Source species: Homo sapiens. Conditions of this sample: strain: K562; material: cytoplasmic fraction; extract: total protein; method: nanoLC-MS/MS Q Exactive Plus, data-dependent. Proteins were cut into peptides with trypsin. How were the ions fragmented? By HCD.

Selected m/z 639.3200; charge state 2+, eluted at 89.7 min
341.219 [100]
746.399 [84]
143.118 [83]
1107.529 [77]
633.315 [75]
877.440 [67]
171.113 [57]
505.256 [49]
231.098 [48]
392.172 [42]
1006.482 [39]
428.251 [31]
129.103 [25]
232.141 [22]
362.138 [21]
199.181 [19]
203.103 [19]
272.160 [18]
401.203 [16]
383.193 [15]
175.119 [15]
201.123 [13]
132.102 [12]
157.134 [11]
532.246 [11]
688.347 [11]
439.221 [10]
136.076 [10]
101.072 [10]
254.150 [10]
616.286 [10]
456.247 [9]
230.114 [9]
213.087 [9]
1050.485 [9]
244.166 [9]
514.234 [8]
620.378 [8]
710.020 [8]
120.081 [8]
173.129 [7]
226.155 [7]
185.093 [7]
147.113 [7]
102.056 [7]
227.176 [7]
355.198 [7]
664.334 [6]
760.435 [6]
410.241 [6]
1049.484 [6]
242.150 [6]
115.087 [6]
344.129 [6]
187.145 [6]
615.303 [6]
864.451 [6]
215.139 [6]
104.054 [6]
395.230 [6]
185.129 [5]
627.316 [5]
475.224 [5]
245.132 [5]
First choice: AVTEMLQLC[+57.0215]GR
Confidence in the match: almost certain
Modified residues: carbamidomethylation on C9 | Elemental formula: C52H92N16O17S2 | Precursor error: -1.0 ppm | Species: Homo sapiens | Observed mass: 1276.625 Da | Order taken from the database: A1-V2
Marked peaks:
| m/z | ion |
|---|---|
| 101.07 | immonium Q |
| 102.06 | immonium E |
| 104.05 | immonium M |
| 143.12 | a2+ |
| 171.11 | b2+ |
| 173.13 | VT-CO internal |
| 175.12 | y1+ |
| 201.12 | VT internal |
| 203.10 | TE-CO internal |
| 213.09 | TE-H2O internal |
| 231.10 | TE internal |
| 232.14 | y2+ |
| 242.15 | LQ internal |
| 244.17 | a3+ |
| 245.13 | ML internal |
| 254.15 | b3-H2O+ |
| 272.16 | b3+ |
| 344.13 | TEM-H2O internal |
| 362.14 | TEM internal |
| 383.19 | b4-H2O+ |
| 392.17 | y3+ |
| 401.20 | b4+ |
| 439.22 | y7++ |
| 475.22 | TEML internal |
| 505.26 | y4+ |
| 514.23 | b5-H2O+ |
| 532.25 | b5+ |
| 616.29 | y5-NH3+ |
| 627.32 | b6-H2O+ |
| 633.32 | y5+ |
| 746.40 | y6+ |
| 877.44 | y7+ |
| 1006.48 | y8+ |
| 1107.53 | y9+ |